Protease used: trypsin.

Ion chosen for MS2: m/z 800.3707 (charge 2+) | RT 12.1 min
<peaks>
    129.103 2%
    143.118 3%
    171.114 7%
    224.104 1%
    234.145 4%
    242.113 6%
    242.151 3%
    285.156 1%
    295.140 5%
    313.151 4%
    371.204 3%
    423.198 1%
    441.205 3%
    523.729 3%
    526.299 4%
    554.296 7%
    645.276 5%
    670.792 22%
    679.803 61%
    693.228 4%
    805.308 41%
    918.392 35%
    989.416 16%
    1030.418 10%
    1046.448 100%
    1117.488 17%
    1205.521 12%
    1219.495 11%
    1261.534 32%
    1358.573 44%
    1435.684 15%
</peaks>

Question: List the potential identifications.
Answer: GLAPGSAGALC[Carbamidomethyl]C[Carbamidomethyl]NHSK
Certainty: 99%

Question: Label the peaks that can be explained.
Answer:
- y2, 234.145
- y3, 371.204
- y5, 645.276
- y6, 805.308
- y7, 918.392
- y8, 989.416
- y9, 1046.448
- y9++, 523.729
- y10, 1117.488
- y12, 1261.534
- y13++, 679.803
- b2, 171.114
- b3, 242.151
- b7, 554.296
- y1-H2O, 129.103
- y13-H2O++, 670.792
- a2, 143.118
- a7, 526.299
- internal-PGS-H2O, 224.104
- internal-PGS, 242.113
- internal-APGS, 313.151

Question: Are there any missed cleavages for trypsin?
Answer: None.

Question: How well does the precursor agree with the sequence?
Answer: m/z (calc) = 800.3719; error = -1.6 ppm.

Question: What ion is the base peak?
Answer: Identity of m/z 1046.448: y9 - the last 9 residues (GALCCNHSK), charge 1+.